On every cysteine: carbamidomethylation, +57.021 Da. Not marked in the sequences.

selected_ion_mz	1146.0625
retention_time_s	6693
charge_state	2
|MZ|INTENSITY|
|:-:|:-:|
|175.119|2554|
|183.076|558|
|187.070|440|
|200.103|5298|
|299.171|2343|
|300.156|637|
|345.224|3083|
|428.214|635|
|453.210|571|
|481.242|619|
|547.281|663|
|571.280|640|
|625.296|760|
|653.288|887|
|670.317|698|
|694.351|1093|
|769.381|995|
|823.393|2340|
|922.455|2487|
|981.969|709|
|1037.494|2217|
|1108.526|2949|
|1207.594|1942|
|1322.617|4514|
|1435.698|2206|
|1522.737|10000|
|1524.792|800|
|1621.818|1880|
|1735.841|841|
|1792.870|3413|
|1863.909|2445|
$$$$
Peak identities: 175.119 -> y1; 183.076 -> b2-NH3; 187.070 -> int. AD; 200.103 -> b2; 299.171 -> b3; 300.156 -> int. VEA; 345.224 -> y3; 428.214 -> b4; 481.242 -> b5-H2O; 547.281 -> y5; 653.288 -> b7-NH3; 670.317 -> b7; 694.351 -> y6; 769.381 -> b8; 823.393 -> y7; 922.455 -> y8; 1037.494 -> y9; 1108.526 -> y10; 1207.594 -> y11; 1322.617 -> y12; 1435.698 -> y13; 1522.737 -> y14; 1621.818 -> y15; 1735.841 -> y16; 1792.870 -> y17; 1863.909 -> y18
Match: AQVEAGNVSIDVADVEFSDAVR [confident, 99%]
Calculated mass: 2290.1077 Da; Error: +1.2 ppm; Intensity explained: 94%; Backbone bonds with an ion: 18 of 21; Residues whose order the peaks leave open: A1-Q2, S18-D19, A20-V21

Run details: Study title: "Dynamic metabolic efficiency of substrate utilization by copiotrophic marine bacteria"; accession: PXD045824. Organisms in this study: Alteromonas macleodii and Ruegeria pomeroyi DSS-3. Sample conditions: strain: DSS-3; material: cells; medium: acetate. Proteins were subjected to digestion with trypsin. The experiment used Orbitrap Fusion as its mass spectrometer.